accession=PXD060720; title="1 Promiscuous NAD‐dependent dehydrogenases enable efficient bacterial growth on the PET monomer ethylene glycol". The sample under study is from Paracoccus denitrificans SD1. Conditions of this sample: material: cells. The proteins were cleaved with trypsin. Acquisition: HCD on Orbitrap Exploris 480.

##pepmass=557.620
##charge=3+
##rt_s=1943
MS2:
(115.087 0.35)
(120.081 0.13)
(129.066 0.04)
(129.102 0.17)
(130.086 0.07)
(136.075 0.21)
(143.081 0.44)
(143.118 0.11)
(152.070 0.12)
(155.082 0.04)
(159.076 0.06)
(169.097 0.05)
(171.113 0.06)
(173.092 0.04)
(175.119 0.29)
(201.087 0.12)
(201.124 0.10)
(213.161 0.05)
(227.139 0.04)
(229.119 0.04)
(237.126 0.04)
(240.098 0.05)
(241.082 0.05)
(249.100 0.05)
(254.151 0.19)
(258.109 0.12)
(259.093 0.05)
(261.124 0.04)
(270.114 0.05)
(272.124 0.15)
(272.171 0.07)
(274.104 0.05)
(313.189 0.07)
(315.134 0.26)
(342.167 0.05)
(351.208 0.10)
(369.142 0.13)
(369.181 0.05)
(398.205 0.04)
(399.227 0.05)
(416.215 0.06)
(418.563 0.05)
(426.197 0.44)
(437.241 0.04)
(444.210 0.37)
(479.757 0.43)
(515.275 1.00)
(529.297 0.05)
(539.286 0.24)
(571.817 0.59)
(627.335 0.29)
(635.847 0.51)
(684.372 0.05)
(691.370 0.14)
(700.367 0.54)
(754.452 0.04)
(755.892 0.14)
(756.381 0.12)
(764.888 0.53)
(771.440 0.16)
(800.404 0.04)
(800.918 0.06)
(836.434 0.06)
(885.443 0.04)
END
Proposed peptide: AADRDLAALGLEGAGDR (90%)
Mods: none
Theoretical neutral mass: 1669.8384 Da
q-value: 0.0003
Taxon: Paracoccus denitrificans
Peaks accounted for: y11^2+ 515.275; y12^2+ 571.817; y15^2+ 764.888; b2 143.081; y10^2+ 479.757; a2 115.087; y1 175.119; b13^2+ 627.335; internal EGAG 315.134; y15-H2O^2+ 755.892; b15^2+ 691.370; y15-NH3^2+ 756.381; b3 258.109; internal LG-CO 143.118; internal DL-CO 201.124; internal AALG 313.189; internal LG 171.113; b3-H2O 240.098; internal DL 229.119; internal GA 129.066; y16^2+ 800.404